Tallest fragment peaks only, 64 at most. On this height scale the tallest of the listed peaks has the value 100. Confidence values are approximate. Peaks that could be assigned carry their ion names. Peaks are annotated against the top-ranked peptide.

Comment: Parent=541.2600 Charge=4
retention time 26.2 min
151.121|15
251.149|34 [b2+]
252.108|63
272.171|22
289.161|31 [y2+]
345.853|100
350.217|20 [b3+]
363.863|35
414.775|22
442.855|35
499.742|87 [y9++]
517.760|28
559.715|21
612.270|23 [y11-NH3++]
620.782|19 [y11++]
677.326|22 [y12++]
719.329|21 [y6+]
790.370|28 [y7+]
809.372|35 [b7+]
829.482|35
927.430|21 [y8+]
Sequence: IHVSDQEIQNAHASLDDNR - very high
Monoisotopic mass: 2161.0148 Da
Intensity explained: 47%
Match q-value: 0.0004
Order not shown by the fragments: I1-H2, S4-E7, Q9-N10, S14-D17, N18-R19

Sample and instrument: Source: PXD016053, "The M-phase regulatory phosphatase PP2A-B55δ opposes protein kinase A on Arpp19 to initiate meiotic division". The biological source of the sample is Xenopus laevis. Digestion protease: trypsin. The data come from Q Exactive Plus.